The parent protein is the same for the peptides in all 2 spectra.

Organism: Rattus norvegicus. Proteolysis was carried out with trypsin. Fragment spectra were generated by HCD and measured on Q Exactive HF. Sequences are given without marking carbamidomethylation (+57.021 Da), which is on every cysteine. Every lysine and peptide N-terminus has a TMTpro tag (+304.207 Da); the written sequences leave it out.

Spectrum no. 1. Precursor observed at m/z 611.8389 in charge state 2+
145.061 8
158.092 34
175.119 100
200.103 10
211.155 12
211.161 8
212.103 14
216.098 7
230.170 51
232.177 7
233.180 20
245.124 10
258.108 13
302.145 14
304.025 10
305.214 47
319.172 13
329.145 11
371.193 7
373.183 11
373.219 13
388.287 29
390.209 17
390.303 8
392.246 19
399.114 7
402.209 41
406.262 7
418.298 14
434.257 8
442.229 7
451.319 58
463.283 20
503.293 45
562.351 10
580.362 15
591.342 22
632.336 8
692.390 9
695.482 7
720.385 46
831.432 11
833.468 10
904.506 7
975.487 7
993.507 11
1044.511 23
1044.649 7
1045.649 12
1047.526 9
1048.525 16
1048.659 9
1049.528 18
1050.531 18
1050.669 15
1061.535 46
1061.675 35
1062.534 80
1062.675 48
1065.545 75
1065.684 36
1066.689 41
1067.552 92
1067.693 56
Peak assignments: y1 = 175.119; y3 = 319.172; y4 = 390.209; y5 = 503.293; y6 = 632.336; y8 = 831.432; b1 = 392.246; b2 = 463.283; b3 = 591.342; b4 = 720.385; b5 = 833.468; b6 = 904.506; y1-NH3 = 158.092; y2-NH3 = 245.124; y3-NH3 = 302.145; y4-NH3 = 373.183; a4 = 692.390; internal AGS = 216.098; internal AQE = 329.145; internal QEL = 371.193; internal AQEL = 442.229; whole tag = 305.214
Best match: SAQELAGSR
Probability: 0.99
Next best: n/a

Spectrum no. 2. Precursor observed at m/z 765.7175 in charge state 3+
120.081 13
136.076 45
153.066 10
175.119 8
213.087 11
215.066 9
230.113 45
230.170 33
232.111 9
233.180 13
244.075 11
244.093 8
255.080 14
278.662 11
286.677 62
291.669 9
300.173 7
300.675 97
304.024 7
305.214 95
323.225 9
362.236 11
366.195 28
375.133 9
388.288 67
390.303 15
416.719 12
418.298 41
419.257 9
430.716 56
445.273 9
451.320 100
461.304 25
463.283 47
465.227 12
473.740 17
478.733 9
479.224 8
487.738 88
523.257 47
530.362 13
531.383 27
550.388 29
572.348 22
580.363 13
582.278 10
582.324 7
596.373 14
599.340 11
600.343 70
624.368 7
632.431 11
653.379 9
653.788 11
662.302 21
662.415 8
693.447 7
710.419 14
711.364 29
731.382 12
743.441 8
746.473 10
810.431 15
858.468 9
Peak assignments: y2 = 230.113; y3 = 662.415; b1 = 362.236; b2 = 463.283; b3 = 600.343; b3^2 = 300.675; b4 = 731.382; b4^2 = 366.195; b5^2 = 430.716; b6^2 = 487.738; b7^2 = 523.257; b9^2 = 662.302; y2-NH3 = 213.087; b2-H2O = 445.273; b3-H2O^2 = 291.669; b6-H2O^2 = 478.733; b6-NH3^2 = 479.224; b9-NH3^2 = 653.788; a3 = 572.348; internal EN = 244.093; internal MEN = 375.133; internal KP = 530.362; internal YK = 596.373; internal FYK = 743.441; internal DFYK = 858.468; imm(F) = 120.081; imm(Y) = 136.076; whole tag = 305.214
Best match: GTHMENAYDFYKPN
Probability: 0.99
Next best: n/a

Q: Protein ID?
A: Hydroxymethylglutaryl-CoA synthase, mitochondrial (Hmgcs2, P22791).

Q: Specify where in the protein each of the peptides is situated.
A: GTHMENAYDFYKPN (232-245), SAQELAGSR (398-406).

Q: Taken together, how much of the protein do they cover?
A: 23 of its 508 residues (5%).